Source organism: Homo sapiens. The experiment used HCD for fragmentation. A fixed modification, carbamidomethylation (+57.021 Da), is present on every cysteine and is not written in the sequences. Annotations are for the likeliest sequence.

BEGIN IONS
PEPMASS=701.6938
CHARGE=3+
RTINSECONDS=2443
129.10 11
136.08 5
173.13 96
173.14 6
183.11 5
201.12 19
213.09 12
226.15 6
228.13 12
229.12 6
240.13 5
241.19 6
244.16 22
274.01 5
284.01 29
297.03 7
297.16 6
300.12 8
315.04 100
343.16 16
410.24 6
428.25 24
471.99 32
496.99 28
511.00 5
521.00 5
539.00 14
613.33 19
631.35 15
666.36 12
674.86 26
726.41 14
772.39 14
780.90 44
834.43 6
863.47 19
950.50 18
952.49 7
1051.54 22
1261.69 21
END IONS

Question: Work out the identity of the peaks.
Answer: 244.16 y(2), 613.33 y(6), 726.41 y(7), 863.47 y(8), 950.50 y(9), 1051.54 y(10), 1261.69 y(12), 631.35 y(12)(2+), 674.86 y(13)(2+), 780.90 y(15)(2+), 201.12 b(2), 428.25 b(5), 129.10 y(1)-H2O, 226.15 y(2)-H2O, 666.36 y(13)-NH3(2+), 772.39 y(15)-NH3(2+), 183.11 b(2)-H2O, 240.13 b(3)-H2O, 297.16 b(4)-H2O, 410.24 b(5)-H2O, 173.13 a(2), 213.09 internal DP, 228.13 internal LGG, 229.12 internal LD, 300.12 internal PDS, 343.16 internal GGLD

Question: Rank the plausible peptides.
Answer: SLGGLDPDSPITSHLGQPSPK (firm, 99%)

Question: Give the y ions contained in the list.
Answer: y2, y6, y7, y8, y9, y10, y12, y13 and y15.

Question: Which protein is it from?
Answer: Ectodysplasin-A (EDA, Q92838), residues 92 to 112.

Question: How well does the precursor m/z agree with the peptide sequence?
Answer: We calculate m/z 701.6954, so the error is -2.3 ppm.

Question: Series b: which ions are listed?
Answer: b2 and b5.